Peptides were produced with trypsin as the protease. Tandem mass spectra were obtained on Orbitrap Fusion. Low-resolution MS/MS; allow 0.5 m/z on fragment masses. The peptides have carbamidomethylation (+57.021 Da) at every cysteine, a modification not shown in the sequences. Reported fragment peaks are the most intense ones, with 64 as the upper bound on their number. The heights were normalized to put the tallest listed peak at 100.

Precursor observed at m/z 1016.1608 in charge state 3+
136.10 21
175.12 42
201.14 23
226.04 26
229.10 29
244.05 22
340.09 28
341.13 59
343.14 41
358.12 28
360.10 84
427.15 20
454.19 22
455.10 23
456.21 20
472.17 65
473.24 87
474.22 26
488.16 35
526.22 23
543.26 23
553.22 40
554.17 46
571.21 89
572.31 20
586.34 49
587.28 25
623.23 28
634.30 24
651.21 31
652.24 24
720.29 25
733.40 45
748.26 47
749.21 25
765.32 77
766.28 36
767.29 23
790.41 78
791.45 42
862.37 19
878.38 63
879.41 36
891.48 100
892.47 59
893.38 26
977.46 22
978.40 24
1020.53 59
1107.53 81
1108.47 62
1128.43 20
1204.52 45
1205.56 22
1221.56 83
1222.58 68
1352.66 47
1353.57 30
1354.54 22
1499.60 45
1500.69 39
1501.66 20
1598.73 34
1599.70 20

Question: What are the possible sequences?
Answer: EVENVPENFYNIVFMNSETGFILGQR
Reliability: 99%

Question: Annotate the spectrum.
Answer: 175.12 y1, 360.10 y3, 473.24 y4, 586.34 y5, 733.40 y6, 790.41 y7, 891.48 y8, 1020.53 y9, 1107.53 y10, 1352.66 y12, 1499.60 y13, 1598.73 y14, 229.10 b2, 358.12 b3, 472.17 b4, 571.21 b5, 343.14 y3-NH3, 340.09 b3-H2O, 454.19 b4-H2O, 455.10 b4-NH3, 553.22 b5-H2O, 765.32 b13-H2O++, 201.14 a2, 543.26 a5, 554.17 b5-NH3 or y10++, 1204.52 b10-NH3 or y11-NH3, 1221.56 y11 or b10, 136.10 immonium Y, 474.22 y4 isotope, 572.31 b5 isotope, 587.28 y5 isotope, 791.45 y7 isotope, 892.47 y8 isotope, 1108.47 y10 isotope, 1353.57 y12 isotope, 1500.69 y13 isotope, 1599.70 y14 isotope